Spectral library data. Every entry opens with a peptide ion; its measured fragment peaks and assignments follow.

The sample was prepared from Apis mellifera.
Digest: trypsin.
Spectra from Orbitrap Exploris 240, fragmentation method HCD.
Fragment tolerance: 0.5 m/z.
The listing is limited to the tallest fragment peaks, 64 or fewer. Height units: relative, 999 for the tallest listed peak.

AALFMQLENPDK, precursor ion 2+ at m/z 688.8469
MZ=120.2 | ab=985 | assignment=immonium F
MZ=129.2 | ab=308 | assignment=y1-H2O
MZ=130.2 | ab=260
MZ=136.2 | ab=505
MZ=143.2 | ab=361 | assignment=b2
MZ=147.1 | ab=449 | assignment=y1
MZ=157.1 | ab=193
MZ=159.2 | ab=181
MZ=173.2 | ab=200
MZ=175.2 | ab=273
MZ=185.2 | ab=275
MZ=186.2 | ab=170
MZ=187.2 | ab=164
MZ=199.2 | ab=197
MZ=201.2 | ab=273
MZ=203.2 | ab=235
MZ=211.2 | ab=458
MZ=212.2 | ab=222
MZ=213.2 | ab=219
MZ=215.2 | ab=260
MZ=219.2 | ab=324
MZ=226.2 | ab=187
MZ=227.2 | ab=284
MZ=229.2 | ab=162
MZ=233.2 | ab=450
MZ=234.2 | ab=178
MZ=235.2 | ab=195
MZ=242.2 | ab=222
MZ=243.2 | ab=280
MZ=244.2 | ab=264
MZ=245.2 | ab=289
MZ=247.2 | ab=175
MZ=251.2 | ab=711
MZ=253.2 | ab=160
MZ=256.2 | ab=855 | assignment=b3
MZ=257.2 | ab=165
MZ=260.1 | ab=373
MZ=261.1 | ab=392
MZ=262.1 | ab=274
MZ=279.1 | ab=394
MZ=294.3 | ab=164
MZ=298.3 | ab=248
MZ=327.3 | ab=213
MZ=341.3 | ab=237
MZ=359.2 | ab=999 | assignment=y3
MZ=360.2 | ab=258 | assignment=y3 M+1
MZ=373.2 | ab=232
MZ=375.2 | ab=193 | assignment=a4
MZ=379.2 | ab=162
MZ=398.3 | ab=191
MZ=407.2 | ab=305
MZ=456.3 | ab=248 | assignment=y4-NH3
MZ=473.3 | ab=515 | assignment=y4
MZ=474.3 | ab=199 | assignment=y4 M+1
MZ=485.2 | ab=204
MZ=602.3 | ab=264 | assignment=y5
MZ=715.4 | ab=369 | assignment=y6
MZ=826.5 | ab=257 | assignment=y7-NH3
MZ=843.5 | ab=313 | assignment=y7
MZ=844.4 | ab=182 | assignment=y7 M+1
MZ=974.5 | ab=384 | assignment=y8
MZ=975.5 | ab=257 | assignment=y8 M+1
MZ=1121.7 | ab=266 | assignment=y9
MZ=1122.6 | ab=169 | assignment=y9 M+1
Confidence in the match: very strong

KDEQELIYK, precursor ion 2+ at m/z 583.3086
MZ=110.2 | ab=175
MZ=120.1 | ab=140
MZ=129.2 | ab=999 | assignment=y1-H2O
MZ=130.2 | ab=446
MZ=136.2 | ab=683 | assignment=immonium Y
MZ=137.2 | ab=68
MZ=147.2 | ab=614 | assignment=y1
MZ=157.2 | ab=92
MZ=159.2 | ab=73
MZ=171.2 | ab=108
MZ=175.1 | ab=124
MZ=183.2 | ab=74
MZ=185.2 | ab=125
MZ=187.2 | ab=102
MZ=193.1 | ab=120
MZ=195.2 | ab=69
MZ=197.2 | ab=89
MZ=199.2 | ab=103
MZ=209.2 | ab=110
MZ=213.2 | ab=105
MZ=215.2 | ab=223
MZ=225.2 | ab=77
MZ=226.2 | ab=227 | assignment=b2-H2O
MZ=227.2 | ab=170
MZ=233.2 | ab=139
MZ=240.2 | ab=104
MZ=243.1 | ab=105
MZ=244.1 | ab=174 | assignment=b2
MZ=245.2 | ab=103
MZ=246.2 | ab=100
MZ=258.2 | ab=153
MZ=260.2 | ab=72
MZ=261.1 | ab=152
MZ=268.2 | ab=70
MZ=284.3 | ab=110
MZ=292.2 | ab=97 | assignment=y2-H2O
MZ=293.3 | ab=76
MZ=310.3 | ab=501 | assignment=y2
MZ=311.2 | ab=72
MZ=332.3 | ab=157
MZ=355.2 | ab=119 | assignment=b3-H2O
MZ=369.3 | ab=96
MZ=371.2 | ab=82
MZ=373.2 | ab=238 | assignment=b3
MZ=391.2 | ab=82
MZ=423.3 | ab=99 | assignment=y3
MZ=454.3 | ab=70
MZ=484.3 | ab=114 | assignment=b4-NH3
MZ=501.4 | ab=78 | assignment=b4
MZ=502.2 | ab=190
MZ=503.2 | ab=72
MZ=536.3 | ab=86 | assignment=y4
MZ=613.3 | ab=85 | assignment=b5-NH3
MZ=615.4 | ab=109
MZ=630.3 | ab=87 | assignment=b5
MZ=726.4 | ab=73 | assignment=b6-NH3
MZ=743.4 | ab=144 | assignment=b6
MZ=744.3 | ab=70 | assignment=b6 M+1
MZ=856.5 | ab=95 | assignment=b7
MZ=876.5 | ab=72
MZ=907.4 | ab=68
MZ=922.5 | ab=146 | assignment=y7
MZ=1037.6 | ab=94 | assignment=y8
MZ=1038.6 | ab=83
Confidence in the match: very strong

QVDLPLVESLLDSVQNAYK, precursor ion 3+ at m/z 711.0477
MZ=147.2 | ab=364 | assignment=y1
MZ=159.2 | ab=286
MZ=173.2 | ab=254
MZ=183.2 | ab=619
MZ=185.2 | ab=239
MZ=187.2 | ab=223
MZ=199.1 | ab=453
MZ=200.2 | ab=480 | assignment=a2
MZ=201.1 | ab=530
MZ=211.2 | ab=548
MZ=217.1 | ab=206
MZ=228.2 | ab=293 | assignment=b2
MZ=229.2 | ab=489
MZ=230.2 | ab=211
MZ=243.2 | ab=390
MZ=244.1 | ab=233
MZ=269.2 | ab=204
MZ=282.3 | ab=220
MZ=284.2 | ab=347
MZ=297.1 | ab=212
MZ=298.2 | ab=398
MZ=301.2 | ab=307
MZ=310.3 | ab=920 | assignment=y2
MZ=311.3 | ab=211
MZ=314.2 | ab=397
MZ=316.2 | ab=245
MZ=325.2 | ab=288 | assignment=b3-H2O
MZ=326.2 | ab=480 | assignment=b3-NH3
MZ=340.2 | ab=240
MZ=342.3 | ab=245
MZ=343.2 | ab=422 | assignment=b3
MZ=381.3 | ab=322 | assignment=y3
MZ=383.2 | ab=277
MZ=395.3 | ab=264
MZ=411.3 | ab=341
MZ=412.2 | ab=221
MZ=426.2 | ab=205
MZ=438.2 | ab=653
MZ=439.3 | ab=815
MZ=440.4 | ab=225
MZ=456.3 | ab=307 | assignment=b4
MZ=495.4 | ab=392 | assignment=y4
MZ=535.3 | ab=258 | assignment=b5-H2O
MZ=553.4 | ab=538 | assignment=b5
MZ=598.3 | ab=239
MZ=606.3 | ab=308
MZ=615.2 | ab=366
MZ=623.3 | ab=482 | assignment=y5
MZ=648.3 | ab=384
MZ=649.3 | ab=209
MZ=656.3 | ab=206
MZ=666.4 | ab=776 | assignment=b6
MZ=667.3 | ab=236 | assignment=b6 M+1
MZ=703.5 | ab=230
MZ=722.4 | ab=215 | assignment=y6
MZ=765.5 | ab=205 | assignment=b7
MZ=766.4 | ab=284
MZ=809.5 | ab=361 | assignment=y7
MZ=810.5 | ab=212 | assignment=y7 M+1
MZ=924.5 | ab=999 | assignment=y8
MZ=925.3 | ab=316
MZ=926.3 | ab=269
MZ=1037.6 | ab=382 | assignment=y9
MZ=1038.6 | ab=543
Confidence in the match: very strong

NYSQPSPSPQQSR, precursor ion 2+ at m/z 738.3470
MZ=126.1 | ab=149
MZ=129.2 | ab=180
MZ=130.2 | ab=102
MZ=133.2 | ab=72
MZ=136.1 | ab=241 | assignment=immonium Y
MZ=138.1 | ab=134
MZ=144.2 | ab=55
MZ=145.2 | ab=57
MZ=146.1 | ab=58
MZ=147.1 | ab=152
MZ=168.1 | ab=108
MZ=175.2 | ab=76 | assignment=y1
MZ=185.1 | ab=101
MZ=186.1 | ab=141
MZ=201.1 | ab=55
MZ=204.2 | ab=102
MZ=205.1 | ab=56
MZ=212.1 | ab=75
MZ=213.1 | ab=68
MZ=216.1 | ab=85
MZ=244.1 | ab=105
MZ=250.2 | ab=551 | assignment=a2
MZ=251.2 | ab=77
MZ=261.1 | ab=123 | assignment=b2-NH3
MZ=262.1 | ab=57
MZ=278.2 | ab=291 | assignment=b2
MZ=279.1 | ab=60
MZ=299.3 | ab=56
MZ=300.3 | ab=53
MZ=325.1 | ab=65
MZ=330.2 | ab=76
MZ=347.2 | ab=138 | assignment=b3-H2O
MZ=348.2 | ab=79
MZ=354.2 | ab=72
MZ=356.2 | ab=86
MZ=365.3 | ab=69 | assignment=b3
MZ=376.2 | ab=61
MZ=382.1 | ab=67
MZ=430.2 | ab=59
MZ=442.0 | ab=76
MZ=476.9 | ab=64
MZ=497.5 | ab=67
MZ=507.7 | ab=55
MZ=512.0 | ab=80
MZ=520.0 | ab=109
MZ=531.3 | ab=60
MZ=568.4 | ab=72
MZ=586.9 | ab=56
MZ=615.3 | ab=194 | assignment=y5
MZ=631.9 | ab=63
MZ=656.2 | ab=52
MZ=674.3 | ab=174
MZ=674.6 | ab=70
MZ=799.4 | ab=201 | assignment=y7
MZ=886.5 | ab=76 | assignment=y8
MZ=887.6 | ab=54 | assignment=y8 M+1
MZ=965.6 | ab=57 | assignment=y9-H2O
MZ=966.5 | ab=105 | assignment=y9-NH3
MZ=979.6 | ab=119
MZ=983.6 | ab=999 | assignment=y9
MZ=984.6 | ab=304 | assignment=y9 M+1
MZ=994.9 | ab=59
MZ=1111.5 | ab=73 | assignment=y10
MZ=1198.7 | ab=131 | assignment=y11
Confidence in the match: very strong

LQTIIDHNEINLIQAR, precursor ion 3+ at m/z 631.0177
MZ=141.1 | ab=242
MZ=147.2 | ab=229
MZ=155.2 | ab=371
MZ=156.2 | ab=328
MZ=159.1 | ab=294
MZ=169.2 | ab=215
MZ=173.2 | ab=406
MZ=175.2 | ab=501 | assignment=y1
MZ=185.2 | ab=263
MZ=187.2 | ab=878
MZ=199.3 | ab=403
MZ=201.2 | ab=480
MZ=208.1 | ab=269
MZ=212.2 | ab=240
MZ=213.2 | ab=226
MZ=215.2 | ab=496
MZ=225.2 | ab=684 | assignment=b2-NH3
MZ=226.2 | ab=338
MZ=227.1 | ab=301
MZ=229.2 | ab=321
MZ=235.2 | ab=230
MZ=242.2 | ab=901 | assignment=b2
MZ=243.3 | ab=304
MZ=246.2 | ab=225 | assignment=y2
MZ=252.2 | ab=236
MZ=253.1 | ab=392
MZ=254.2 | ab=366
MZ=256.2 | ab=450
MZ=257.2 | ab=340
MZ=263.2 | ab=289
MZ=272.2 | ab=295
MZ=274.2 | ab=256
MZ=310.2 | ab=206
MZ=325.2 | ab=218 | assignment=b3-H2O
MZ=343.2 | ab=251 | assignment=b3
MZ=351.2 | ab=220
MZ=357.3 | ab=316
MZ=359.2 | ab=242
MZ=369.3 | ab=759
MZ=374.3 | ab=518 | assignment=y3
MZ=375.3 | ab=227
MZ=383.2 | ab=214
MZ=385.2 | ab=256
MZ=454.3 | ab=418
MZ=482.4 | ab=341
MZ=487.3 | ab=530 | assignment=y4
MZ=488.3 | ab=236 | assignment=y4 M+1
MZ=496.2 | ab=207
MZ=600.4 | ab=433 | assignment=y5
MZ=601.4 | ab=222 | assignment=y5 M+1
MZ=613.3 | ab=220
MZ=645.4 | ab=247
MZ=714.5 | ab=999 | assignment=y6
MZ=715.5 | ab=368 | assignment=y6 M+1
MZ=823.5 | ab=211 | assignment=b14²⁺
MZ=827.6 | ab=402 | assignment=y7
MZ=828.6 | ab=285
MZ=875.5 | ab=206
MZ=956.7 | ab=372 | assignment=y8
MZ=1070.6 | ab=725 | assignment=y9
MZ=1071.7 | ab=337 | assignment=y9 M+1
MZ=1207.8 | ab=332 | assignment=y10
MZ=1322.8 | ab=338 | assignment=y11
MZ=1323.8 | ab=205 | assignment=y11 M+1
Confidence in the match: very strong

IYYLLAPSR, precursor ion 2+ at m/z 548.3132
MZ=110.2 | ab=175
MZ=116.2 | ab=262
MZ=120.2 | ab=431
MZ=129.2 | ab=332
MZ=130.2 | ab=183
MZ=136.2 | ab=999 | assignment=immonium Y
MZ=137.1 | ab=91
MZ=147.2 | ab=187
MZ=156.1 | ab=166
MZ=159.2 | ab=136
MZ=171.2 | ab=106
MZ=175.2 | ab=313 | assignment=y1
MZ=183.2 | ab=162
MZ=185.2 | ab=209
MZ=187.3 | ab=116
MZ=199.2 | ab=116
MZ=200.2 | ab=95
MZ=201.2 | ab=169
MZ=203.1 | ab=116
MZ=207.2 | ab=323
MZ=211.2 | ab=123
MZ=212.2 | ab=85
MZ=213.2 | ab=298
MZ=217.2 | ab=107
MZ=219.2 | ab=87
MZ=221.2 | ab=341
MZ=226.2 | ab=106
MZ=227.1 | ab=168
MZ=228.2 | ab=90
MZ=229.2 | ab=93
MZ=233.2 | ab=117
MZ=235.2 | ab=150
MZ=243.2 | ab=110
MZ=244.2 | ab=90
MZ=245.2 | ab=116 | assignment=y2-NH3
MZ=249.2 | ab=880 | assignment=a2
MZ=250.2 | ab=119
MZ=257.2 | ab=103
MZ=261.2 | ab=88
MZ=277.3 | ab=585 | assignment=b2
MZ=278.2 | ab=89
MZ=299.2 | ab=140
MZ=312.3 | ab=95
MZ=327.2 | ab=109
MZ=342.3 | ab=300 | assignment=y3-NH3
MZ=358.2 | ab=107
MZ=359.3 | ab=220 | assignment=y3
MZ=390.3 | ab=112
MZ=413.2 | ab=113 | assignment=y4-NH3
MZ=430.3 | ab=376 | assignment=y4
MZ=440.3 | ab=206 | assignment=b3
MZ=487.3 | ab=103
MZ=530.4 | ab=86
MZ=535.2 | ab=97
MZ=543.4 | ab=536 | assignment=y5
MZ=544.4 | ab=107 | assignment=y5 M+1
MZ=656.5 | ab=320 | assignment=y6
MZ=657.4 | ab=125 | assignment=y6 M+1
MZ=663.4 | ab=88
MZ=762.4 | ab=85
MZ=819.6 | ab=570 | assignment=y7
MZ=820.5 | ab=254 | assignment=y7 M+1
MZ=861.5 | ab=147
MZ=982.6 | ab=108 | assignment=y8
Confidence in the match: very strong